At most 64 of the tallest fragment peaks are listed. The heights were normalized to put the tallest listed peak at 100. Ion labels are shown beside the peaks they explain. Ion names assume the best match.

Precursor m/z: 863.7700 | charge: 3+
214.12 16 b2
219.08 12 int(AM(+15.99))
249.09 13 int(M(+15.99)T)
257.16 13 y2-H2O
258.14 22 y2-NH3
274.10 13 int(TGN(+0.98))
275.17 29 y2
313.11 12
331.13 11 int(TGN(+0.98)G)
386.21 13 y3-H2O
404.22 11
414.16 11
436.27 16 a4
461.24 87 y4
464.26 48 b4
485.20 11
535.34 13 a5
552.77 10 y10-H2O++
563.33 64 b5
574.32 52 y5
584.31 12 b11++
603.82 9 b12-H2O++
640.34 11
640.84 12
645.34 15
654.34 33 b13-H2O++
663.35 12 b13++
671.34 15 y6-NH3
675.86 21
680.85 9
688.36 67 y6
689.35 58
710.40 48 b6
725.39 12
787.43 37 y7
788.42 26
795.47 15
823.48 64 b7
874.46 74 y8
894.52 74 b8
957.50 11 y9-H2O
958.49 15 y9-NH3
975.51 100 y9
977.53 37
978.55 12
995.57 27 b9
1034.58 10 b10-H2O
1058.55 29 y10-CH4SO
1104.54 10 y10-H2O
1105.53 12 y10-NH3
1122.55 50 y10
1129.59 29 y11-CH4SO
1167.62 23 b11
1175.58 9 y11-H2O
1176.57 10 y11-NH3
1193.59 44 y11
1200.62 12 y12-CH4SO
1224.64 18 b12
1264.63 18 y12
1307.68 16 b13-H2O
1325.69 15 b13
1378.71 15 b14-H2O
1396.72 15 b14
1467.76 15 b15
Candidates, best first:
1. VNLHVFLATGN(+0.98)GTAAM(+15.99)TSVNLGEQK	0.98
Modifications: deamidation on N11 and oxidation on M16
Molecular formula: C111H181N31O38S
Monoisotopic mass: 2588.2905 Da
Precursor mass error: -0.9 ppm
Share of listed intensity explained: 84%
Residues the ladder does not order: V1-N2, L3-H4, G10-N11, G22-E23, Q24-K25

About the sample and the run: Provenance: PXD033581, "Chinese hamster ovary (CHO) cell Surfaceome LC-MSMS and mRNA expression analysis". This one is from Cricetulus griseus. The study characterises the cell surface proteome (surfaceome) of Chinese hamster ovary (CHO) production cells by cell surface capture of N-glycoproteins, combined with mRNA expression data, to find growth and survival signaling receptors and ligands. It is a descriptive inventory without experimental groups. Experimental condition: strain: CHO cells; material: cells; extract: cell surface capture N-glycopeptides (biotin hydrazide, streptavidin, PNGaseF release). The protease here was trypsin. Instrument | Q Exactive HF-X.